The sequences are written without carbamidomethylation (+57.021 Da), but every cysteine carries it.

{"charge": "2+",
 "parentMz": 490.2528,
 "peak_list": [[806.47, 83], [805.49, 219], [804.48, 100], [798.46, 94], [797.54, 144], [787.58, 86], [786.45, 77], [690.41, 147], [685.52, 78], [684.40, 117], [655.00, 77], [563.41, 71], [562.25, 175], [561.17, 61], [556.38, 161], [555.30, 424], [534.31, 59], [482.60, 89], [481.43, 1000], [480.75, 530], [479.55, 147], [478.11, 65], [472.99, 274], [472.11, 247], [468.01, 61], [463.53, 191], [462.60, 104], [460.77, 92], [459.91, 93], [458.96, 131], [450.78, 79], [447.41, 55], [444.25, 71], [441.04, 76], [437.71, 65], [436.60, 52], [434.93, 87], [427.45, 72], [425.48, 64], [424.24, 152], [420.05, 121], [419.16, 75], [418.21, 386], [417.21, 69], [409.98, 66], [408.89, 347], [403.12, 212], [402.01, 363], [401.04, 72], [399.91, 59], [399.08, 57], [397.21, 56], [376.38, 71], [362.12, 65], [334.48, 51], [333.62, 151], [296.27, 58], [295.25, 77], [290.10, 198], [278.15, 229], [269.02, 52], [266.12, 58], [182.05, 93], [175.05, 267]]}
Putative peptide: (pyro)-QALEHKDR [firm]
Calculated monoisotopic mass: 978.4883 Da
Mass error: +2.8 ppm
Matched intensity: 43%
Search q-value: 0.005
Protein match: Tropomodulin-3 (Tmod3, Q9JHJ0)
Protein positions: 76-83
Organism: Mus musculus
Measured neutral mass: 978.491 Da
Residues the ladder does not order: none
Peak assignments: y(1) (175.05); b(3)-H2O or y(4)++ (278.15); y(2) (290.10); a(4) (397.21); y(3) (418.21); y(3) isotope (419.16); y(7)++ (434.93); parent-H2O++ (481.43); a(5) (534.31); y(4) (555.30); y(4) isotope (556.38); b(5) (562.25); b(5) isotope (563.41); y(5) (684.40); b(6) (690.41); y(6) (797.54); y(6) isotope (798.46); b(7) (805.49); b(7) isotope (806.47)

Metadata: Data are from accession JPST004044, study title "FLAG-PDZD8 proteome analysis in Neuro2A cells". The sample was taken from Mus musculus. The digesting enzyme was trypsin. Acquired on LTQ Orbitrap. Low-resolution MS/MS; allow 0.5 m/z on fragment masses.